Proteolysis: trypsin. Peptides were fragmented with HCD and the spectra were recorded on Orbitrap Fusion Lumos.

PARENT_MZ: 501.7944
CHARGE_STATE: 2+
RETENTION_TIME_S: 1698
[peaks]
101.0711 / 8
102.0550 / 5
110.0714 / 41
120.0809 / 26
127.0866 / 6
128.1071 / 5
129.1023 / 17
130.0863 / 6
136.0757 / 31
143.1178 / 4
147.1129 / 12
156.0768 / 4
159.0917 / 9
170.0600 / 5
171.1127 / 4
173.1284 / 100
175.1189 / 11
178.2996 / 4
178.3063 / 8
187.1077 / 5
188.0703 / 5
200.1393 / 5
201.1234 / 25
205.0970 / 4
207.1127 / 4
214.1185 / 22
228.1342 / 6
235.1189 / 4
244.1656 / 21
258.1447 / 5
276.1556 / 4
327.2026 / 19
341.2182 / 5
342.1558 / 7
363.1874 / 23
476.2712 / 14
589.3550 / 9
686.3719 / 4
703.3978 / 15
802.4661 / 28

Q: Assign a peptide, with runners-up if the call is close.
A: TVVNLLSEK, 99%

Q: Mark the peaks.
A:
147.1129,y1
276.1556,y2
363.1874,y3
476.2712,y4
589.3550,y5
703.3978,y6
802.4661,y7
201.1234,b2
129.1023,y1-H2O
130.0863,y1-NH3
258.1447,y2-H2O
686.3719,y6-NH3
173.1284,a2
200.1393,int. NL-CO
214.1185,int. VN
228.1342,int. NL
327.2026,int. VNL
341.2182,int. NLL
102.0550,imm(E)

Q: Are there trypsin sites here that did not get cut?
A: Zero.

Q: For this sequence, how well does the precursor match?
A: The calculated value is m/z 501.7951, and the resulting error is -1.5 ppm.